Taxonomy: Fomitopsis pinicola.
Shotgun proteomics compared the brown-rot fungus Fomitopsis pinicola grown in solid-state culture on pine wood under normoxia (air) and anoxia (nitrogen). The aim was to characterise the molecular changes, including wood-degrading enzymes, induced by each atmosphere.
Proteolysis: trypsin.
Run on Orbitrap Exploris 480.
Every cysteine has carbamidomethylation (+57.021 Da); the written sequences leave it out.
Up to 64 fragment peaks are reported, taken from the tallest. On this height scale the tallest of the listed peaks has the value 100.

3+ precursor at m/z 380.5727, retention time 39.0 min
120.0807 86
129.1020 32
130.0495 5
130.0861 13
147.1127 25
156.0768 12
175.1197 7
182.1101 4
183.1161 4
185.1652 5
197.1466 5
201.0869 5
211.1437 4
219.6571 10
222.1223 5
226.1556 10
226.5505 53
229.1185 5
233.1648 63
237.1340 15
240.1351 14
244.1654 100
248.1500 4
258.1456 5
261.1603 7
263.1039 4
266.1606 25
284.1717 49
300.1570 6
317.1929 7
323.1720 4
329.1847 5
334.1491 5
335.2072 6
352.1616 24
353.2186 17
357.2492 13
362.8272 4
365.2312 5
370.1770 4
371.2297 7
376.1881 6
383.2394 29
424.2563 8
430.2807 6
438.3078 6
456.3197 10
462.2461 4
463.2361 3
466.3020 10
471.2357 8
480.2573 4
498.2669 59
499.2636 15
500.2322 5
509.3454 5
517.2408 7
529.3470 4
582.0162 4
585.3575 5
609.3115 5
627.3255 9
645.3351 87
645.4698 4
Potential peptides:
1. EKIIAEVIPK [99%]
Mods: none
Elemental formula: C53H94N12O15
Explained intensity: 28%
Observed mass: 1138.696 Da
Residues the ladder does not order: E1-K2, I4-A5
Peak annotations: y(1) at 147.11, y(2) at 244.17, y(3) at 357.25, y(4) at 456.32, y(5) at 585.36, b(2) at 258.15, b(3) at 371.23, y(1)-H2O at 129.10, y(1)-NH3 at 130.09, y(2)-H2O at 226.16, y(4)-H2O at 438.31, b(2)-H2O at 240.14, b(3)-H2O at 353.22, b(4)-H2O at 466.30, int. AEV at 300.16